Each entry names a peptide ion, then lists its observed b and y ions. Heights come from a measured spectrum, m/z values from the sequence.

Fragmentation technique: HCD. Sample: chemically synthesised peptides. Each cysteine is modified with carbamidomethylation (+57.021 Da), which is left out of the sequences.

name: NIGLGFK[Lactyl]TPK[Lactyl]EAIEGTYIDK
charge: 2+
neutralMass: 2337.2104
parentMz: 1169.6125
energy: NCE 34
mzs: [147.113,228.134,262.140,285.156,375.224,538.287,602.330,696.356,718.369,802.446,825.399,938.483,1009.520,1138.563,1435.731,1536.779,1736.895,1940.985]
intensities: [19,100,33,56,18,18,9,34,15,11,47,25,36,23,96,32,16,10]
ion: ["y1","b2","y2","b3","y3","y4","b6","y6","y12²⁺","b7","y7","y8","y9","y10","y12","y13","y14","y16"]

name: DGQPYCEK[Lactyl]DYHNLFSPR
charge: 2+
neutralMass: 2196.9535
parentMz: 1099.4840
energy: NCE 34
mzs: [173.056,175.119,272.172,301.114,359.204,506.272,619.356,733.399,870.458,1033.521,1148.548,1348.664,1477.707]
intensities: [30,46,58,42,86,52,36,69,80,100,63,49,36]
ion: ["b2","y1","y2","b3","y3","y4","y5","y6","y7","y8","y9","y10","y11"]

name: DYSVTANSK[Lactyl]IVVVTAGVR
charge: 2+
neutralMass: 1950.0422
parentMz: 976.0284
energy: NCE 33
mzs: [175.119,279.098,331.209,366.130,402.246,465.198,503.294,566.246,602.362,637.283,701.430,751.326,800.499,838.358,913.583,1113.699,1151.558,1200.731,1314.774,1385.811,1486.859,1585.927,1672.959]
intensities: [21,40,12,30,14,2,47,9,46,4,52,3,79,6,74,49,3,70,100,75,92,8,5]
ion: ["y1","b2","y3","b3","y4","b4","y5","b5","y6","b6","y7","b7","y8","b8","y9","y10","b10","y11","y12","y13","y14","y15","y16"]

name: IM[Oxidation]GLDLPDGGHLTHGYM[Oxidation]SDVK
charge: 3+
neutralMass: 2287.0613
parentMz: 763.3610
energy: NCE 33
mzs: [147.113,181.108,246.181,261.127,318.148,361.208,431.232,448.240,476.713,527.237,546.259,561.766,583.779,595.276,652.309,659.343,668.832,680.819,709.330,758.339,765.872,766.844,815.360,815.370,871.423,871.912,920.921,928.444,929.425,952.419,964.438,985.466,985.967,1014.478,1021.951,1053.467,1087.996,1122.525,1166.551,1235.609,1303.610,1360.631,1417.653,1532.680,1629.733]
intensities: [23,13,54,38,52,4,6,8,1,1,19,2,1,5,4,2,1,1,22,6,1,7,100,100,1,22,3,2,21,17,1,1,4,28,1,23,3,1,11,1,3,2,6,2,12]
ion: ["y1","y3²⁺","y2","b2","b3","y3","b4","y4","y8²⁺","y9²⁺","b5","b11²⁺","y10²⁺","y5","y11²⁺","b6","b13²⁺","y12²⁺","y13²⁺","y6","b15²⁺","y14²⁺","y7","y15²⁺","b8","y16²⁺","b17²⁺","b9","y17²⁺","y8","b18²⁺","b10","y18²⁺","y19²⁺","b19²⁺","y9","y20²⁺","b11","y10","b12","y11","y12","y13","y14","y15"]

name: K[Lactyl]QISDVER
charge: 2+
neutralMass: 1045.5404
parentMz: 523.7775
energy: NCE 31
mzs: [175.119,304.162,329.182,403.230,442.266,518.257,529.298,605.289,644.325,718.373,743.393,846.432]
intensities: [20,5,60,15,7,5,1,50,1,100,1,30]
ion: ["y1","y2","b2","y3","b3","y4","b4","y5","b5","y6","b6","y7"]

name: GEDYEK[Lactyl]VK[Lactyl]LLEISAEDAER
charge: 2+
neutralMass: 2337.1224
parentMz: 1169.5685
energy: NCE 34
mzs: [175.119,375.199,490.226,777.337,890.421,893.389,1019.464,1132.548,1245.632,1445.748,1544.817]
intensities: [76,37,15,46,45,18,58,100,78,95,28]
ion: ["y1","y3","y4","y7","y8","b7","y9","y10","y11","y12","y13"]